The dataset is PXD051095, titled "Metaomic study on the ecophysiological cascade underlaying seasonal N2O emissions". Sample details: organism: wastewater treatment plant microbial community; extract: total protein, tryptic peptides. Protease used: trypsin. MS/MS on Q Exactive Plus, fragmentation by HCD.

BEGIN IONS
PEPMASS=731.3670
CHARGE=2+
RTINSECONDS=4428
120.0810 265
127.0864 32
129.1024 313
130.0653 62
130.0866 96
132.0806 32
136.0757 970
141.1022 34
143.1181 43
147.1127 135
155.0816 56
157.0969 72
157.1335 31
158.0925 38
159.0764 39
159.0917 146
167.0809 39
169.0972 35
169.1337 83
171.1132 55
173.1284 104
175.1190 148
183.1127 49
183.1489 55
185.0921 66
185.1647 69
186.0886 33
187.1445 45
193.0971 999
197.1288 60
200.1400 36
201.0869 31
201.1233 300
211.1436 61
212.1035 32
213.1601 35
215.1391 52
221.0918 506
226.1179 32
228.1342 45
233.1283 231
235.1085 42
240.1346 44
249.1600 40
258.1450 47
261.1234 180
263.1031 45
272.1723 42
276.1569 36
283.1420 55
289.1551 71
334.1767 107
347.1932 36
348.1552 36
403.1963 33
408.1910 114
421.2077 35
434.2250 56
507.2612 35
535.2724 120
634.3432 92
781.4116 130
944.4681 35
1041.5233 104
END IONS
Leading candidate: GYLSPYFISSAEK
ID confidence: 0.99
Next best: none
Modified residues: none
Precursor error: +0.5 ppm
Explained intensity: 74%
Bond coverage: 10 of 12
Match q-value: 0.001
Neutral mass: 1460.719 Da
Order not shown by the fragments: G1-Y2, I8-S9
Fragment annotation:
| m/z | ion |
|---|---|
| 120.0810 | Imm-F |
| 129.1024 | y1-H2O+ |
| 130.0866 | y1-NH3+ |
| 136.0757 | Imm-Y |
| 147.1127 | y1+ |
| 157.0969 | int. SP-CO |
| 159.0764 | int. SA |
| 167.0809 | int. SP-H2O |
| 173.1284 | int. LS-CO |
| 183.1127 | int. LS-H2O |
| 185.0921 | int. SP |
| 193.0971 | a2+ |
| 201.0869 | int. AE |
| 201.1233 | int. LS |
| 221.0918 | b2+ |
| 233.1283 | int. PY-CO |
| 258.1450 | y2-H2O+ |
| 261.1234 | int. PY |
| 276.1569 | y2+ |
| 334.1767 | b3+ |
| 347.1932 | y3+ |
| 348.1552 | int. SPY |
| 403.1963 | b4-H2O+ |
| 408.1910 | int. PYF |
| 421.2077 | b4+ |
| 434.2250 | y4+ |
| 634.3432 | y6+ |
| 781.4116 | y7+ |
| 944.4681 | y8+ |
| 1041.5233 | y9+ |